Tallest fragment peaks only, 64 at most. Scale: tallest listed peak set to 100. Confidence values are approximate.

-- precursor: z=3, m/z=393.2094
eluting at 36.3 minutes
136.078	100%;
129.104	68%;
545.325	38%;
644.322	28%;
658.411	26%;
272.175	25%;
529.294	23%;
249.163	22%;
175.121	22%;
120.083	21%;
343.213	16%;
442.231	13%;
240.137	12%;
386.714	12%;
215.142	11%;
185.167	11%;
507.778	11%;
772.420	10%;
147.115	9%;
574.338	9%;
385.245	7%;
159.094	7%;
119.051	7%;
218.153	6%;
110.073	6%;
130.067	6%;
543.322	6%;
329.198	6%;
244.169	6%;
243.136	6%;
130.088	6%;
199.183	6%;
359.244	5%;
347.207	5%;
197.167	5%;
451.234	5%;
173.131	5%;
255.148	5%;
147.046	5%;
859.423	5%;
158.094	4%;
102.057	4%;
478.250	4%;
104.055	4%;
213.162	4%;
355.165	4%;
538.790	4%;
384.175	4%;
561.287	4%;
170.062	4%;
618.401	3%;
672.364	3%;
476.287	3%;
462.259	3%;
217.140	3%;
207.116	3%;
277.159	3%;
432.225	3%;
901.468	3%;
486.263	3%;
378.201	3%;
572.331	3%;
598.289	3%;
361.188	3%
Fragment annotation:
175.121  y1 +R
272.175  y2 +P
343.213  y3 +A
529.294  y4 +W
644.322  y5 +D
772.420  y6 +K
386.714  y6++
901.468  y7 +E
451.234  y7++
507.778  y8++ +L
277.159  b2 +YL
158.094  y1-NH3
255.148  y2-NH3
442.231  y7-H2O++
249.163  a2
215.142  internal LE-CO
243.136  internal LE
486.263  internal LEKD
102.057  E immonium
136.078  Y immonium
159.094  W immonium
Proposed peptides:
#1 YLEKDWAPR (prob. 0.99)
Calculated mass: 1176.5928 Da
Precursor error: +11.5 ppm
Cleavages seen: 8 of 8
Order not shown by the fragments: none

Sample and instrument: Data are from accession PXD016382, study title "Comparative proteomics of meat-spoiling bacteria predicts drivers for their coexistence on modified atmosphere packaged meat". Sample details: material: bacterial cells; medium: meat simulation medium; time: exponential growth phase. Digestion: trypsin. Fragmentation was carried out by HCD, with Q Exactive HF-X as the instrument.